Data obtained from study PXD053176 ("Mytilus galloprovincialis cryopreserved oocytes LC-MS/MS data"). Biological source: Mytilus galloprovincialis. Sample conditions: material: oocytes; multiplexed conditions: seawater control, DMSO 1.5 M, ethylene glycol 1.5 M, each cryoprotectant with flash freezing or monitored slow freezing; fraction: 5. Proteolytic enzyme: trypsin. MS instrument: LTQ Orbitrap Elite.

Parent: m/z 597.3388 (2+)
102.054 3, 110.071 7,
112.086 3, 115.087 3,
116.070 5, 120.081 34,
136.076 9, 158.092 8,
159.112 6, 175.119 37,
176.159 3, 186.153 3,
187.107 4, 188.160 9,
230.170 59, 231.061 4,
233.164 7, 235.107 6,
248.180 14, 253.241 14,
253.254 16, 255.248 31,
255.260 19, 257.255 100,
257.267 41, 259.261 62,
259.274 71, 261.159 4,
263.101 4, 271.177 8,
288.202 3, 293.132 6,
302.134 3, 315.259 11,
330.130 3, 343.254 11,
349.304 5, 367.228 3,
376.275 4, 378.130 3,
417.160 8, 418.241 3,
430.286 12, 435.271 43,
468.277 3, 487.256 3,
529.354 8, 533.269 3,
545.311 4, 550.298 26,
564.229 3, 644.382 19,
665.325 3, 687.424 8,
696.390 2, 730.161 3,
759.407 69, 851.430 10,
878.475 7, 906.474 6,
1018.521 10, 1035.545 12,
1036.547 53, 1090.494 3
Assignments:
175.119 y1 +R
288.202 y2 +L
435.271 y3 +F
550.298 y4 +D
665.325 y5 +D
851.430 y7 +SV
343.254 b1 +(+229.16)-L
430.286 b2 +S
529.354 b3 +V
644.382 b4 +D
759.407 b5 +D
906.474 b6 +F
158.092 y1-NH3
271.177 y2-NH3
418.241 y3-NH3
533.269 y4-NH3
315.259 a1
878.475 a6
302.134 int. SVD
330.130 int. VDD
378.130 int. DDF
417.160 int. SVDD
112.086 Imm-R-NH3
120.081 Imm-F
230.170 intact tag
Peptide matches:
1) (+229.16)-LSVDDFLR [confident, 99%]
Mods: a TMT 6/10/11-plex tag on the N-terminus; Molecular formula: C51[13C]4H89N12[15N]O16; From protein: Amine oxidase domain-containing protein (MGAL_10B084711, A0A8B6G0H6); Position in protein: 263-270; Taxon: Mytilus galloprovincialis; Precursor neutral mass: 1192.663 Da; Stretches of unproven order: none